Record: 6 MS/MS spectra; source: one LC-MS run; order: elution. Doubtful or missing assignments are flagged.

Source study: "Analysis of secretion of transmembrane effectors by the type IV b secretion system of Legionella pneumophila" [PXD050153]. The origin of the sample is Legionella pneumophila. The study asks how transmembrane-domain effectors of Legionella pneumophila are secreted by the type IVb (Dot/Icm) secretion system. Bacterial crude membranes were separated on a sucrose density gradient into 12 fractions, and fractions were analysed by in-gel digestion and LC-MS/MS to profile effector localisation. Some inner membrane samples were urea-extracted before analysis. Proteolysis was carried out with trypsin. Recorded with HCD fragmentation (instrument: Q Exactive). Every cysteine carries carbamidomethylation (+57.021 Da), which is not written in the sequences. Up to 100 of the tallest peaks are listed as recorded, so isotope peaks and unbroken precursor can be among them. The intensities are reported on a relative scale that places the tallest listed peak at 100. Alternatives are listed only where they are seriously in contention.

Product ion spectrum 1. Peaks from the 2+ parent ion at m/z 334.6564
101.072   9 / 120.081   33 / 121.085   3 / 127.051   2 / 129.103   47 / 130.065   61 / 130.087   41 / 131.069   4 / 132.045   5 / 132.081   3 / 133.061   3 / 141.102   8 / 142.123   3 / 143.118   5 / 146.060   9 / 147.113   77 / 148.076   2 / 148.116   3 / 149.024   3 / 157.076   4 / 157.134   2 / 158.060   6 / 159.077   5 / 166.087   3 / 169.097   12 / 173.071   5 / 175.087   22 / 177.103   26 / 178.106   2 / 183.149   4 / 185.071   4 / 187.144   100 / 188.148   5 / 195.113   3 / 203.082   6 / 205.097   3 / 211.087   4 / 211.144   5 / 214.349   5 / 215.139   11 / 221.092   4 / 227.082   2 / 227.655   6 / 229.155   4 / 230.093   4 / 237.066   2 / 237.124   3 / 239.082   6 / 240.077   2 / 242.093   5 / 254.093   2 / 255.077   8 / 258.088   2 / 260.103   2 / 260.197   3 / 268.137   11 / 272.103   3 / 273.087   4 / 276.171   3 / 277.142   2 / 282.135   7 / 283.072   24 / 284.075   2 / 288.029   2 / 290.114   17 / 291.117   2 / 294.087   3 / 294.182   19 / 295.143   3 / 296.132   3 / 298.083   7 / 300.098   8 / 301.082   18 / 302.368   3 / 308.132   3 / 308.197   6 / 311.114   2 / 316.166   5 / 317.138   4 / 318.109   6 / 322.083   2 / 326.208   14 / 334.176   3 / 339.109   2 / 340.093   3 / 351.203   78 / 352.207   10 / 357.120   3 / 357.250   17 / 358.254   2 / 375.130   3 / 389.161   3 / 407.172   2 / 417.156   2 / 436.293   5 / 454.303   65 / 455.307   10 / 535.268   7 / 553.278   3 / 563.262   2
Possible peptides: no reliable match

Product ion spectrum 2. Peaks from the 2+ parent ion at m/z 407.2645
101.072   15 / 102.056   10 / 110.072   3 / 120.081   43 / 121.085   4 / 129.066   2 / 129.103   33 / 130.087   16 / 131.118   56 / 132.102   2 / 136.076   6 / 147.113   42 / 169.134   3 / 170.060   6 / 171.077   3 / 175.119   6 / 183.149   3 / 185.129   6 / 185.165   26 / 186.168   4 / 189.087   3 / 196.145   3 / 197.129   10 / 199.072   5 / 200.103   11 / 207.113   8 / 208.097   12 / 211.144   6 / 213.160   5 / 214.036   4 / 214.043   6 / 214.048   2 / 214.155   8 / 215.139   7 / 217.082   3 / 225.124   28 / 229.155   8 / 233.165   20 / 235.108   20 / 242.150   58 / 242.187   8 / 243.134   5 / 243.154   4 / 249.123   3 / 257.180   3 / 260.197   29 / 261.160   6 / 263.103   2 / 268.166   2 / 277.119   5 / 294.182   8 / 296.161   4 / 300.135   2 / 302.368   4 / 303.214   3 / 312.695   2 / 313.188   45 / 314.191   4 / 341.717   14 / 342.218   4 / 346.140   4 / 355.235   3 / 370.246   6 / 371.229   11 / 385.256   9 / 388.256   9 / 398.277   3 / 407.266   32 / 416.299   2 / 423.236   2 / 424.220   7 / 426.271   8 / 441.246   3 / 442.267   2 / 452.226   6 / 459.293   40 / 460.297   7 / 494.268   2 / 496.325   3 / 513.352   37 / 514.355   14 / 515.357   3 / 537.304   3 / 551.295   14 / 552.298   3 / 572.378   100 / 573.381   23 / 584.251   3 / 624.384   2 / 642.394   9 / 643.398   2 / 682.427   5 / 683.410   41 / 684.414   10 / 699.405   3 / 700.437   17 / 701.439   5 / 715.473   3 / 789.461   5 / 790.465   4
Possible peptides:
1. LQIAQLK | 98%
Peak identities:
m/z 101.07: imm Q
m/z 129.10: y1-H2O
m/z 130.09: y1-NH3
m/z 147.11: y1
m/z 214.16: a2
m/z 225.12: b2-NH3
m/z 242.15: b2
m/z 242.19: y2-H2O
m/z 243.15: b2 iso1
m/z 260.20: y2
m/z 313.19: internal QIA
m/z 314.19: internal QIA iso1
m/z 355.24: b3
m/z 370.25: y3-H2O
m/z 371.23: y3-NH3
m/z 388.26: y3
m/z 398.28: a4
m/z 407.27: precursor^2+
m/z 426.27: b4
m/z 441.25: internal QIAQ
m/z 442.27: y4-NH3
m/z 459.29: y4
m/z 460.30: y4 iso1
m/z 537.30: b5-NH3
m/z 572.38: y5
m/z 573.38: y5 iso1
m/z 683.41: y6-NH3
m/z 684.41: y6-NH3 iso1
m/z 700.44: y6
m/z 701.44: y6 iso1

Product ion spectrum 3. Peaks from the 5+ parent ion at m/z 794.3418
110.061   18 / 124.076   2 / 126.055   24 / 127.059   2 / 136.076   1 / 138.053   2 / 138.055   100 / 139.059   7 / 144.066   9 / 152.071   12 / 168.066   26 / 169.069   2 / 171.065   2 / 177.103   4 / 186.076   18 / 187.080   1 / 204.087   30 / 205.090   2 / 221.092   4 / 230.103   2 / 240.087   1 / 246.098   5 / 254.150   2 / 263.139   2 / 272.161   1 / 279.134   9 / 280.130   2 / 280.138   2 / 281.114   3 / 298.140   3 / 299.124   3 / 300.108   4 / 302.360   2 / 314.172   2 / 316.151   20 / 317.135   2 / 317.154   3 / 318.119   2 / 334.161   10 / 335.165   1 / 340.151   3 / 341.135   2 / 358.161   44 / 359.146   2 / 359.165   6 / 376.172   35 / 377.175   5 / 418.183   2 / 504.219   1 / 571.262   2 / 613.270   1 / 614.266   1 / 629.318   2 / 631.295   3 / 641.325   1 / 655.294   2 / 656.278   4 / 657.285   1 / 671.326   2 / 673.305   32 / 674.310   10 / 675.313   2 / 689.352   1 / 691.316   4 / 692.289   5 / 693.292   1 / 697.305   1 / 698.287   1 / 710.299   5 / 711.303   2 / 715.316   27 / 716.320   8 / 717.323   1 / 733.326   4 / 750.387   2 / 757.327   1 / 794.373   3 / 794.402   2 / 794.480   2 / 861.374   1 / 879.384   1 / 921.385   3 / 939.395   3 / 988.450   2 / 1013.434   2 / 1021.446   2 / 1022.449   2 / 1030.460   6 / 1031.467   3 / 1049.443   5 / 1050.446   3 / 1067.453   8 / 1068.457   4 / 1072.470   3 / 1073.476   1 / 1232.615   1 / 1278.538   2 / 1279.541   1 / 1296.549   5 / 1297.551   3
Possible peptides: unknown

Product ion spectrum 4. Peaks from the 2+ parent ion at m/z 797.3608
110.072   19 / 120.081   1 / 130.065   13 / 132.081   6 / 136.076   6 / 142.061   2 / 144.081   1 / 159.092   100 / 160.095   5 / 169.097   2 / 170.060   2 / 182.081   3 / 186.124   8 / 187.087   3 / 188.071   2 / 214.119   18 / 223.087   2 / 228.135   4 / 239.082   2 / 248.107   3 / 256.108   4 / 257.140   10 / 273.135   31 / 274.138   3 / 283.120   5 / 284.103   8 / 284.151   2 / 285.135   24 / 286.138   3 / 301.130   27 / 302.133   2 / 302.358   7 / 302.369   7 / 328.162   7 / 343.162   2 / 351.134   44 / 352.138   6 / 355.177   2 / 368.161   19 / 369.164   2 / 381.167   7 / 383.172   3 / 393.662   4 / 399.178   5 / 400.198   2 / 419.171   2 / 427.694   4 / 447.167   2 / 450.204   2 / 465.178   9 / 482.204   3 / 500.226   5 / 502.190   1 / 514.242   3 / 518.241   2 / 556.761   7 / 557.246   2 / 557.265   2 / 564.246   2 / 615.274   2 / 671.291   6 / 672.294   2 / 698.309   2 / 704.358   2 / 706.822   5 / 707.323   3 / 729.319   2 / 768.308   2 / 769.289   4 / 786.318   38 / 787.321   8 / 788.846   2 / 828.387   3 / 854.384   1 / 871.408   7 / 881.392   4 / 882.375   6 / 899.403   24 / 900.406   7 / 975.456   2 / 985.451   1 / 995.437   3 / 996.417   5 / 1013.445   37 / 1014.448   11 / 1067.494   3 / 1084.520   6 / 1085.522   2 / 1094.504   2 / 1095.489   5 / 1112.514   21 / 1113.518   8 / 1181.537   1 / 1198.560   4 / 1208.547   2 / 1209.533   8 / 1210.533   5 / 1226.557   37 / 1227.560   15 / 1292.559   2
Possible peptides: none found

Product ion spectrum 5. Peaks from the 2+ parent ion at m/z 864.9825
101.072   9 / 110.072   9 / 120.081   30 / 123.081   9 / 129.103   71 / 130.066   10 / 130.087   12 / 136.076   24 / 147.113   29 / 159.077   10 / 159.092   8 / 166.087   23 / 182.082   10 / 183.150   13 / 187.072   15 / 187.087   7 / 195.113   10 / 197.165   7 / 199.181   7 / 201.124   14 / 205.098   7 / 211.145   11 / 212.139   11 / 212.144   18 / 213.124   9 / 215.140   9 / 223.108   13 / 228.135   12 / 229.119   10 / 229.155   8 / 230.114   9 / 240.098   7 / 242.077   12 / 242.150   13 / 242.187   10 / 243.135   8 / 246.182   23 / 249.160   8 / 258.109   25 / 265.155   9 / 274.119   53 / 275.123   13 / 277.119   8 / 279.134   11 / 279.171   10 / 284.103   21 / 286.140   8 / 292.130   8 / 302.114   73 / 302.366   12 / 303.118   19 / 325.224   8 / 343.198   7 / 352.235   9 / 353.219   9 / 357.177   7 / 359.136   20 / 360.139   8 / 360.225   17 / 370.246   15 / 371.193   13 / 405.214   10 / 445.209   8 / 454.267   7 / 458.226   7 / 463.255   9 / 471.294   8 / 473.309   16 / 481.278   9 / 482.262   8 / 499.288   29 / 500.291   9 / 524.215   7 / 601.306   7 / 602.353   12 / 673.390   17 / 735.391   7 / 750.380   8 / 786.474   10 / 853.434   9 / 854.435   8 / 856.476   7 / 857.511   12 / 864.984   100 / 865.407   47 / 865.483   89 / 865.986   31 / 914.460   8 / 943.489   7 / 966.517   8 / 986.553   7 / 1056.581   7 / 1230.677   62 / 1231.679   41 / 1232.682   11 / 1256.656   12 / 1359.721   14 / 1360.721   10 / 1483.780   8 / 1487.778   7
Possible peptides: unassigned

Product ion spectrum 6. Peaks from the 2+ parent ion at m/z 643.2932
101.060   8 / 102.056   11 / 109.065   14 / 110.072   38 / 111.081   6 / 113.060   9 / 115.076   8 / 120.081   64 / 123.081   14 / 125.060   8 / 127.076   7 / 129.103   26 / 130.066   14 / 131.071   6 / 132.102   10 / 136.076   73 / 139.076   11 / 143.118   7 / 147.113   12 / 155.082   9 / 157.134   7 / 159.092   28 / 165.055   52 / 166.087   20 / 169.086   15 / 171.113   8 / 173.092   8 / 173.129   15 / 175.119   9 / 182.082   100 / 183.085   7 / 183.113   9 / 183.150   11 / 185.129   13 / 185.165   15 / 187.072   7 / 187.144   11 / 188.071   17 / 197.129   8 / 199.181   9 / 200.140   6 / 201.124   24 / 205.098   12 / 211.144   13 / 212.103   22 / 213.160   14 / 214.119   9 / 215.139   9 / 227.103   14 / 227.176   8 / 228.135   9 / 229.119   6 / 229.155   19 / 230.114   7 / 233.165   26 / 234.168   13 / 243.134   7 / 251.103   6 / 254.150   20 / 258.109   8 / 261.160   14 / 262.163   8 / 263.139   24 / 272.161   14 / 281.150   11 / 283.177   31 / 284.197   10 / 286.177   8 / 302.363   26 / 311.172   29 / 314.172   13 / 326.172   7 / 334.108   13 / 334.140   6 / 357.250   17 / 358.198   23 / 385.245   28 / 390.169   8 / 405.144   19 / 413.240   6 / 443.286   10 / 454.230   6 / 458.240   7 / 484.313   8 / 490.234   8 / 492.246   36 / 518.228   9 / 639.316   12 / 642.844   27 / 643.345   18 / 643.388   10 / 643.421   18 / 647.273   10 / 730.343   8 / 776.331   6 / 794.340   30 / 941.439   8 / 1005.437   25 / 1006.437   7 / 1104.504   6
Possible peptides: unidentified